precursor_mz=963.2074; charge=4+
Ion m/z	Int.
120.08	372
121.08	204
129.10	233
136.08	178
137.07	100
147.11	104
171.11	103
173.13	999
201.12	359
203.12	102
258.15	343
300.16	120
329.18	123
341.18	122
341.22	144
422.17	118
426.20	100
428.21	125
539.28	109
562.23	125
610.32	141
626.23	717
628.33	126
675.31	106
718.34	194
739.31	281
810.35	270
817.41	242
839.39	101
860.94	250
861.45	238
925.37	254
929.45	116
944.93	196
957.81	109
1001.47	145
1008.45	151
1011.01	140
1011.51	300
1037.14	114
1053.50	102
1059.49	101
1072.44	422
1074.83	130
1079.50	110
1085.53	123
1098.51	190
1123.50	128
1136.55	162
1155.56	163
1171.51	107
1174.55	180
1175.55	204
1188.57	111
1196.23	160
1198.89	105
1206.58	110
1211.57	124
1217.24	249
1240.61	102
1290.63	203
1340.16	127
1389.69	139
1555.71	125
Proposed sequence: SLGADLAIDYTKENIEDLPDKYDVVFDAIGM[+15.9949]C[+57.0215]DK
P(correct): 99%
Other possibilities: n/a
Modified residues: oxidation on M31 and carbamidomethylation on C32; Formula: C168H261N39O60S2; Calculated mass: 3848.8012 Da; Bond coverage: 18 of 33; Protein match: NADPH-dependent alkenal/one oxidoreductase, chloroplastic (AOR, Q9ZUC1); Location: 270-303; Species: Arabidopsis thaliana; Order not shown by the fragments: S1-L2, D5-L6, D9-I15, E16-D17, P19-D23, G30-M31, C32-D33
Assignments:
| m/z | ion |
|---|---|
| 173.13 | a2 |
| 626.23 | y5 |
| 1072.44 | y9 |
| 120.08 | F immonium |
| 201.12 | b2 |
| 258.15 | b3 |
| 739.31 | y6 |
| 810.35 | y7 |
| 925.37 | y8 |
| 1217.24 | y32 3+ |
| 129.10 | y1-H2O |
| 1290.63 | b23 2+ |
| 944.93 | y16 2+ |
| 718.34 | PDKYDV internal |
| 1098.51 | y28 3+ |
| 1174.55 | y30 3+ |
| 136.08 | Y immonium |
| 1008.45 | y9-CH4SO |
| 1001.47 | y17 2+ |
| 610.32 | b7-H2O |
| 1389.69 | b25 2+ |
| 1074.83 | y27 3+ |
| 1123.50 | y19 2+ |
| 1340.16 | b24 2+ |
| 628.33 | b7 |
| 562.23 | y5-CH4SO |
| 329.18 | b4 |
| 341.18 | PDK internal |
| 300.16 | ADL internal |
| 422.17 | y3 |
| 1037.14 | y26 3+ |
| 1206.58 | y11-CH4SO |
| 539.28 | b6-H2O |
| 1171.51 | y10 |
| 675.31 | y6-CH4SO |
| 147.11 | y1 |
| 171.11 | LG internal |
| 426.20 | b5-H2O |

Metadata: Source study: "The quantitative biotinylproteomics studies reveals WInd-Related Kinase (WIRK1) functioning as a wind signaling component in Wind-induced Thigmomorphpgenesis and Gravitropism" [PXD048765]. Derived from Arabidopsis thaliana. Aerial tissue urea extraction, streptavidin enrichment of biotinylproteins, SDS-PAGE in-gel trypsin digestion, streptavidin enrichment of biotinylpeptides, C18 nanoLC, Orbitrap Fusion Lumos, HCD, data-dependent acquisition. The sample: material: aerial parts; treatment: wind 4 m/s for 5 min; genotype: MKK1-TurboID transgenic. Run on Orbitrap Fusion Lumos.